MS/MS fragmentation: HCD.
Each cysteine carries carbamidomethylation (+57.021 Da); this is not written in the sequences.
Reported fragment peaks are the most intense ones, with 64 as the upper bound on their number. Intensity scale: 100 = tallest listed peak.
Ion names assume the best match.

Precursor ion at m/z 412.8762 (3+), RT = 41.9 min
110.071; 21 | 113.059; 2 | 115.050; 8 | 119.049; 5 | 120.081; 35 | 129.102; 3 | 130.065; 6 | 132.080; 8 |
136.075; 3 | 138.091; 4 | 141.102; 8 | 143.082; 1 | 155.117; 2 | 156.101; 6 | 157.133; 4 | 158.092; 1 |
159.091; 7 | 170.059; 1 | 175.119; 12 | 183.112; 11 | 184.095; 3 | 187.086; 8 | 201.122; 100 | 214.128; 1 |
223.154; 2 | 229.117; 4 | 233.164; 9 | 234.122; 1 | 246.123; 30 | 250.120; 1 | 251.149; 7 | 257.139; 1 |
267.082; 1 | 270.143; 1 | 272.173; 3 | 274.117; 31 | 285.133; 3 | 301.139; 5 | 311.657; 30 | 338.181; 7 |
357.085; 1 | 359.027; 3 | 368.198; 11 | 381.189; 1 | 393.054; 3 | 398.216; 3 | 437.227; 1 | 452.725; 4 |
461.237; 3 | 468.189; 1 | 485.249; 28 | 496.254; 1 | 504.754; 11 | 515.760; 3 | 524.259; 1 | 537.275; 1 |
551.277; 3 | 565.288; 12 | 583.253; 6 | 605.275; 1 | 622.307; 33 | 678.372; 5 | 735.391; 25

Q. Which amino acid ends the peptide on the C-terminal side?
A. R (arginine).

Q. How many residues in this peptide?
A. Peptide length = 9 residues.

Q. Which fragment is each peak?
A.
201.12: a2+
120.08: immonium F
622.31: y4+
274.12: internal SW
311.66: y4++
246.12: internal SW-CO
485.25: y3+
735.39: y5+
110.07: immonium H
175.12: y1+
504.75: y7++
368.20: y5++
338.18: y2+
251.15: internal LH
159.09: immonium W
229.12: b2+
452.73: y6-NH3++
285.13: internal HF
461.24: y6++
398.22: internal LHF
136.08: immonium Y
223.15: internal LH-CO
605.28: y4-NH3+
524.26: internal SWLH
437.23: internal WLH
158.09: y1-NH3+
257.14: internal HF-CO

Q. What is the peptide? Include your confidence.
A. DLSWLHFYR
Est. probability: 99%
Could also be: none in contention

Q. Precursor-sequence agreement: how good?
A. Taking 412.8769 as the calculated m/z, the error equals -1.6 ppm.